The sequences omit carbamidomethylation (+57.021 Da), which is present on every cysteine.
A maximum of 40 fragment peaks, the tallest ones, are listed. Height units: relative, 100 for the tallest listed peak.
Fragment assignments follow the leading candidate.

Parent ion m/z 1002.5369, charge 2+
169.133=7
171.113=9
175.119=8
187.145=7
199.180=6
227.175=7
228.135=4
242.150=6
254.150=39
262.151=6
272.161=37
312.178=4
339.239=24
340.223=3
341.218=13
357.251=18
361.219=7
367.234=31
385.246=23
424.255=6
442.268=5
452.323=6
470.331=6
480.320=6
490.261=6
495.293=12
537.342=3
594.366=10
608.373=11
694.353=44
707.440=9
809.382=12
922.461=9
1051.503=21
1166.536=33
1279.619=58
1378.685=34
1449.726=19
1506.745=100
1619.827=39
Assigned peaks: y1 +R (175.119), y2 +S (262.151), y3 +V (361.219), y4 +E (490.261), y6 +GF (694.353), y7 +D (809.382), y8 +L (922.461), y9 +E (1051.503), y10 +D (1166.536), y11 +I (1279.619), y12 +V (1378.685), y13 +A (1449.726), y14 +G (1506.745), y15 +I (1619.827), b2 +LG (171.113), b3 +T (272.161), b4 +I (385.246), b3-H2O (254.150), b4-H2O (367.234), b5-H2O (480.320), b6-H2O (537.342), b7-H2O (608.373), b8-H2O (707.440), a4 (357.251), int(II-CO) (199.180), int(II) (227.175), int(GAV) (228.135), int(IGA) (242.150), int(IGAV) (341.218)
Putative IDs: {"LGTIIGAVIDELDGFEVSR": "99%"}
Formula: C89H146N22O30; Calculated mass: 2003.0575 Da; Precursor mass error: +0.9 ppm; Explained intensity: 87%; Cleavages seen: 16 of 18; Residues the ladder does not order: L1-G2, G14-F15

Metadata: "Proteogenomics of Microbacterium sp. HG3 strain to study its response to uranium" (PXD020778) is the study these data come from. The sample was obtained from Microbacterium sp. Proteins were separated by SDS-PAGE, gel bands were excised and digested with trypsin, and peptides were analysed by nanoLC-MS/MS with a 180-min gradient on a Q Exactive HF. Recorded for this sample: strain: HG3. Enzyme used for proteolysis: trypsin. The experiment used Q Exactive HF as its mass spectrometer.